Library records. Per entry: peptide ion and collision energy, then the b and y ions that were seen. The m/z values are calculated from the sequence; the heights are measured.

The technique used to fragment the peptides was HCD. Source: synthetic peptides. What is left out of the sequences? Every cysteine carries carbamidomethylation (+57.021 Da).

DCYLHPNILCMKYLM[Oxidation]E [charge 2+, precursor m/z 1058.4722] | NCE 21
689.271 = 10000 <b5>
1427.673 = 8599 <y11>
911.428 = 5376 <b14++>
1000.959 = 4626 <y15++>
984.946 = 4478 <b15++>
782.870 = 3120 <y12++>
1013.451 = 2603 <b8>
854.886 = 2416 <b13++>
295.096 = 2207 <y2>
571.243 = 1975 <y4>
439.128 = 1791 <b3>
1545.701 = 1782 <b12>
408.180 = 1692 <y3>
1126.535 = 1469 <b9>
1417.606 = 1328 <b11>
699.338 = 1327 <y5>
552.212 = 1251 <b4>
990.409 = 1221 <y7>
1564.732 = 1075 <y12>
920.943 = 955 <y14++>
1708.764 = 892 <b13>
839.412 = 869 <y13++>
830.379 = 711 <y6>
1821.849 = 662 <b14>
1103.493 = 621 <y8>
1286.566 = 557 <b10>
276.065 = 544 <b2>

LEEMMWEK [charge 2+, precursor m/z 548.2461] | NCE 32
853.358 = 10000 <y6>
243.134 = 5703 <b2>
982.401 = 5415 <y7>
462.235 = 3721 <y3>
724.316 = 3135 <y5>
593.275 = 2585 <y4>
276.155 = 1705 <y2>
147.113 = 1240 <y1>
372.177 = 1131 <b3>
362.661 = 74 <y5++>
297.141 = 73 <y4++>

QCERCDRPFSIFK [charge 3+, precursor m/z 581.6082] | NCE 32
725.322 = 10000 <b11++>
798.856 = 9688 <b12++>
147.113 = 8540 <y1>
668.780 = 8394 <b10++>
294.181 = 3547 <y2>
849.298 = 1489 <b6>
738.419 = 974 <y6>
503.203 = 964 <b7++>

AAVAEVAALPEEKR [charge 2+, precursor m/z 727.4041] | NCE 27
913.510 = 10000 <y8>
658.352 = 9331 <y5>
842.473 = 6060 <y7>
1012.579 = 4773 <y9>
442.230 = 4771 <b5>
771.436 = 3801 <y6>
242.150 = 3223 <b3>
1141.621 = 2993 <y10>
606.833 = 2683 <y11++>
541.298 = 2593 <b6>
683.372 = 2166 <b8>
612.335 = 2091 <b7>
313.187 = 2065 <b4>
1212.658 = 2013 <y11>
656.367 = 1783 <y12++>
796.456 = 1042 <b9>
571.314 = 1024 <y10++>
303.214 = 996 <y2>
506.793 = 753 <y9++>
175.119 = 724 <y1>
143.081 = 504 <b2>
691.886 = 407 <y13++>
432.257 = 405 <y3>
457.259 = 273 <y8++>
561.299 = 156 <y4>
640.348 = 103 <b13++>
1311.727 = 98 <y12>
1151.594 = 96 <b12>

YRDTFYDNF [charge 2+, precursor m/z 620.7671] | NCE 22
961.405 = 10000 <b7>
846.378 = 8901 <b6>
683.315 = 8145 <b5>
1075.448 = 7627 <b8>
166.086 = 5029 <y1>
280.129 = 4146 <y2>
538.228 = 3547 <b8++>
481.206 = 2913 <b7++>
558.219 = 1467 <y4>
395.156 = 1401 <y3>
536.246 = 1316 <b4>
423.693 = 706 <b6++>
320.172 = 535 <b2>
705.288 = 370 <y5>
435.199 = 246 <b3>

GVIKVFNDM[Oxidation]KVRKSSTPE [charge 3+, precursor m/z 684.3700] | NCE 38
245.113 = 10000 <y2>
497.345 = 883 <b5>
157.097 = 878 <b2>
270.181 = 530 <b3>
148.060 = 402 <y1>
346.161 = 331 <y3>
804.421 = 280 <y7>
903.489 = 273 <y8>
777.883 = 239 <y13++>
827.417 = 188 <y14++>
1031.584 = 172 <y9>
398.276 = 171 <b4>
589.814 = 138 <y10++>
644.413 = 127 <b6>
891.464 = 106 <y15++>
873.483 = 105 <b8>
647.327 = 82 <y11++>
1293.647 = 79 <y11>
648.320 = 75 <y6>
704.348 = 60 <y12++>

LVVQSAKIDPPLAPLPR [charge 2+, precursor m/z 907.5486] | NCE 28
860.535 = 10000 <y8>
954.562 = 4778 <b9>
801.472 = 1205 <y15++>
975.562 = 1144 <y9>
839.535 = 999 <b8>
1088.646 = 881 <y10>
213.160 = 692 <b2>
1216.741 = 643 <y11>
751.938 = 555 <y14++>
482.309 = 486 <y4>
1374.810 = 457 <y13>
1287.778 = 368 <y12>
598.356 = 356 <b6>
687.909 = 285 <y13++>
553.346 = 276 <y5>
726.451 = 272 <b7>
527.319 = 250 <b5>
312.228 = 234 <b3>
440.287 = 218 <b4>
1332.789 = 207 <b13>
272.172 = 189 <y2>
763.482 = 171 <y7>
851.007 = 125 <y16++>
1261.751 = 107 <b12>
608.874 = 106 <y11++>
1502.869 = 60 <y14>
666.430 = 35 <y6>

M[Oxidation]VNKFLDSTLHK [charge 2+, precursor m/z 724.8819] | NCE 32
284.172 = 10000 <y2>
960.515 = 8555 <y8>
1202.653 = 5991 <y10>
247.111 = 5195 <b2>
813.446 = 4919 <y7>
601.830 = 4573 <y10++>
147.113 = 4482 <y1>
1088.610 = 3772 <y9>
585.336 = 3716 <y5>
700.362 = 3679 <y6>
864.428 = 3350 <b7>
1165.592 = 2605 <b10>
749.401 = 2603 <b6>
361.154 = 2240 <b3>

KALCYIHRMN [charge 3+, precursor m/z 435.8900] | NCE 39
557.261 = 10000 <y4>
670.345 = 4469 <y5>
420.202 = 3249 <y3>
833.409 = 3197 <y6>
133.061 = 2991 <y1>
993.439 = 2156 <y7>
279.134 = 1552 <y4++>
313.223 = 1422 <b3>
473.254 = 1305 <b4>
497.223 = 1258 <y7++>
417.208 = 790 <y6++>
264.101 = 573 <y2>
636.317 = 472 <b5>
335.676 = 378 <y5++>
200.139 = 294 <b2>

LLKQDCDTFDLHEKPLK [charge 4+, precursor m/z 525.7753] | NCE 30
625.309 = 10000 <y15+++>
147.113 = 7612 <y1>
432.769 = 6724 <y7++>
663.003 = 5239 <y16+++>
357.250 = 4878 <y3>
227.175 = 4819 <b2>
376.227 = 4082 <y6++>
563.816 = 3169 <y9++>
751.446 = 2676 <y6>
485.345 = 2445 <y4>
873.412 = 2397 <y14++>
873.413 = 2397 <b7>
809.383 = 2220 <y13++>
671.854 = 2213 <y11++>
251.154 = 1880 <y6+++>
751.869 = 1877 <y12++>
490.282 = 1406 <y8++>
979.557 = 994 <y8>
260.197 = 825 <y2>
675.324 = 538 <b11++>
483.329 = 490 <b4>
437.210 = 414 <b7++>

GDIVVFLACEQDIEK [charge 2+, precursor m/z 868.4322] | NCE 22
992.435 = 10000 <y8>
1252.588 = 8691 <y10>
921.398 = 7007 <y7>
1105.519 = 5581 <y9>
385.208 = 5347 <b4>
484.277 = 5195 <b5>
744.429 = 4175 <b7>
631.345 = 3657 <b6>
815.466 = 3457 <b8>
1351.656 = 3184 <y11>
286.140 = 2559 <b3>
504.266 = 2032 <y4>
276.155 = 1913 <y2>
632.325 = 1733 <y5>
761.368 = 1304 <y6>
147.113 = 1060 <y1>
676.332 = 931 <y11++>
725.866 = 793 <y12++>
389.239 = 736 <y3>
1460.709 = 646 <b13>
975.497 = 623 <b9>
1232.598 = 603 <b11>
626.798 = 560 <y10++>
1104.539 = 555 <b10>
1347.625 = 450 <b12>
1589.752 = 384 <b14>
1450.725 = 256 <y12>
782.408 = 130 <y13++>

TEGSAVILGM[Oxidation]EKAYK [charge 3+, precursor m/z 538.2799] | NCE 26
691.871 = 10000 <y13++>
231.098 = 3770 <b2>
842.408 = 2112 <y7>
955.492 = 1616 <y8>
534.792 = 1395 <y9++>
756.392 = 1279 <y14++>
619.844 = 932 <y11++>
1068.576 = 917 <y9>
584.326 = 772 <y10++>
478.250 = 672 <y8++>
663.360 = 651 <y12++>
147.113 = 602 <y1>
381.213 = 282 <y3>
288.119 = 279 <b3>
310.176 = 258 <y2>
545.257 = 253 <b6>
658.341 = 251 <b7>
421.707 = 162 <y7++>
785.386 = 151 <y6>
509.308 = 144 <y4>
638.351 = 132 <y5>

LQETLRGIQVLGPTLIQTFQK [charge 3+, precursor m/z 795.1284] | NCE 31
1132.636 = 10000 <y10>
520.298 = 7690 <b9++>
1075.615 = 6328 <y9>
764.430 = 5938 <y6>
1138.658 = 5762 <b10>
242.150 = 5630 <b2>
1039.589 = 4238 <b9>
538.311 = 4143 <y9++>
1251.742 = 3860 <b11>
651.346 = 3745 <y5>
1308.763 = 3567 <b12>
523.287 = 3525 <y4>
911.531 = 3064 <b8>
1071.618 = 2976 <y19++>
569.833 = 2952 <b10++>
877.514 = 2791 <y7>
147.113 = 2666 <y1>
798.447 = 2661 <b7>
978.562 = 2239 <y8>
1245.720 = 1755 <y11>

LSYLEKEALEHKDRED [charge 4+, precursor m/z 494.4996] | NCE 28
621.291 = 10000 <y10++>
621.302 = 10000 <y15+++>
592.292 = 3889 <y14+++>
537.937 = 767 <y13+++>
749.860 = 735 <y12++>
400.188 = 604 <y6++>
201.123 = 565 <b2>
685.339 = 505 <y11++>
806.402 = 457 <y13++>
134.045 = 408 <y1>
556.770 = 237 <y9++>
662.310 = 227 <y5>
457.228 = 161 <y11+++>
534.215 = 153 <y4>
364.187 = 151 <b3>
500.243 = 121 <y12+++>
464.710 = 103 <y7++>
521.252 = 100 <y8++>
799.369 = 57 <y6>
331.659 = 56 <y5++>
419.188 = 56 <y3>
263.087 = 51 <y2>